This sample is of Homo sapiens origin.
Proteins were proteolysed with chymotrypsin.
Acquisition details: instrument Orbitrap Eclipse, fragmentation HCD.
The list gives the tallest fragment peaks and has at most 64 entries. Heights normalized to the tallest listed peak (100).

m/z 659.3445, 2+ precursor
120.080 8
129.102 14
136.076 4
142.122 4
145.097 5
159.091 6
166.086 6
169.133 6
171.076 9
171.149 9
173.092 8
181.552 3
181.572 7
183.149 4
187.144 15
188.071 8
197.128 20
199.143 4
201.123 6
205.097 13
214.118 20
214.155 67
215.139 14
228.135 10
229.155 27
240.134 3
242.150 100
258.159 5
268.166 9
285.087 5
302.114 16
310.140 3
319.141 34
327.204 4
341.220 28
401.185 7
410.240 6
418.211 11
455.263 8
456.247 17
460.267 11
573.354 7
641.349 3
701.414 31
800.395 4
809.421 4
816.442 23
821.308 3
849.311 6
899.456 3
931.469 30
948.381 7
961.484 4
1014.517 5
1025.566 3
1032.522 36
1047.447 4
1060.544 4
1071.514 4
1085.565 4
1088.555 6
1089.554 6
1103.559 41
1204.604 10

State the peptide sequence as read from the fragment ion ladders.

Precursor m/z 659.3445, charge 2+, neutral mass 1316.674 Da.

y-ion ladder, read starting at the C-terminus, from H2O plus a proton (19.018):
y1 205.097: +186.079 = W
y3 460.267: +255.170 = a gap (could be R + V, in either order)
y4 573.354: +113.087 = L/I
y ion 701.414: +128.060 = a gap (could be Q, or A + G, in either order)
y ion 816.442: +115.028 = D
y ion 931.469: +115.027 = D
y ion 1032.522: +101.053 = T
y ion 1103.559: +71.037 = A
y ion 1204.604: +101.045 = T
Interval from the last y ion to the full peptide (MH+): 113.08 = L/I

Reading the b ions from the N-terminus, with a proton (1.007) as the start:
b2 215.139: +214.132 = a gap (could be L/I + T, in either order)
b ion 1014.517: +799.378 = an unread stretch
Subtracting water and the last b ion from MH+: 285.15 = a gap (could be E + R, or V + W, in either order)

Joining the ladders at b 1014.517 and y 460.267: 156.09 = R
Joining the ladders at b 1014.517 and y 205.097: 99.08 = V

So far the sequence reads LTATDD<gap 128.060>LRVW, with masses in place of the unread parts. Each L may be isoleucine.

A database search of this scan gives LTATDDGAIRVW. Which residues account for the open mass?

GA accounts for the 128.060 gap (calc. 128.059).
Whole peptide: calculated 1316.672 Da, measured 1316.674.

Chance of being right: 99%
Peaks accounted for: 205.097 (y1+), 460.267 (y3+), 573.354 (y4+), 701.414 (y6+), 816.442 (y7+), 931.469 (y8+), 1032.522 (y9+), 1103.559 (y10+), 1204.604 (y11+), 215.139 (b2+), 1014.517 (b10+), 1085.565 (y10-H2O+), 197.128 (b2-H2O+), 268.166 (b3-H2O+), 187.144 (a2+), 242.150 (internal GAI), 159.091 (imm. W)